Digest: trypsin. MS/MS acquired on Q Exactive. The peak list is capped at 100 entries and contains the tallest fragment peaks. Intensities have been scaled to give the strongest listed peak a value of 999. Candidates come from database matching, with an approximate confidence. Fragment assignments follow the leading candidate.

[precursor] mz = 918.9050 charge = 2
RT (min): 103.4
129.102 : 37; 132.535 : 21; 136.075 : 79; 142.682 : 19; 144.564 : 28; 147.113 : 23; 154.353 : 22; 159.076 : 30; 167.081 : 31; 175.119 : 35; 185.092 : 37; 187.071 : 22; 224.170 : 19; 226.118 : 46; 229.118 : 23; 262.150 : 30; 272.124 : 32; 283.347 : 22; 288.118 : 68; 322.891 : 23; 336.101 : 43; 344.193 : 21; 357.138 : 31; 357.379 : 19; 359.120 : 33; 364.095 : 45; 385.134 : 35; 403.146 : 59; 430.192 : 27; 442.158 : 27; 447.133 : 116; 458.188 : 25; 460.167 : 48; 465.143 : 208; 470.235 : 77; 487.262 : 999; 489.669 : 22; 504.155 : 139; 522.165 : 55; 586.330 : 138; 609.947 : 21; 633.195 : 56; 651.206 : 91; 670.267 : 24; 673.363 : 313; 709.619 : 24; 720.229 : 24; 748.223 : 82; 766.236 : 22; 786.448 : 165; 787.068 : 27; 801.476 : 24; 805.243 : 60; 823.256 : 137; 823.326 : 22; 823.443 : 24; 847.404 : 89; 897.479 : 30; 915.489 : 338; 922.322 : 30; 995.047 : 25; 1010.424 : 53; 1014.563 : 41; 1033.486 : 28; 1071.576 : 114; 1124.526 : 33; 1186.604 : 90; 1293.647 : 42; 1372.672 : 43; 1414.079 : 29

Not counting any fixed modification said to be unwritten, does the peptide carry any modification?
Yes, the peptide carries cyclised carbamidomethylation on C1.

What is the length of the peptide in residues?
17 residues long.

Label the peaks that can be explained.
mz,ion
175.119,y1
262.150,y2
487.262,y4
586.330,y5
673.363,y6
786.448,y7
915.489,y8
1014.563,y9
1071.576,y10
1186.604,y11
1372.672,y13
847.404,y16^2+
364.095,b3
465.143,b4
522.165,b5
651.206,b6
766.236,b7
823.256,b8
922.322,b9
470.235,y4-17
897.479,y8-18
447.133,b4-18
504.155,b5-18
633.195,b6-18
748.223,b7-18
805.243,b8-18
336.101,a3
159.076,int. TG
187.071,int. GE
226.118,int. PQ
229.118,int. VE
272.124,int. DGV
288.118,int. TGE
359.120,int. GEDG
403.146,int. TGED
136.075,Y immonium

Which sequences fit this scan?
C[Pyro-carbamidomethyl]GYTGEDGVEISVPQSR
How sure: 85%
Lower-ranked matches: anything else, probability 15%

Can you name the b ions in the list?
b3, b4, b5, b6, b7, b8 and b9.

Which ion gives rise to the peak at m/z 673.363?
m/z: 673.363 | Ion: y6 | Description: the last 6 residues (SVPQSR), charge 1+

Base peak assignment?
What appears at m/z 487.262 is y4, namely the last 4 residues (PQSR), charge 1+.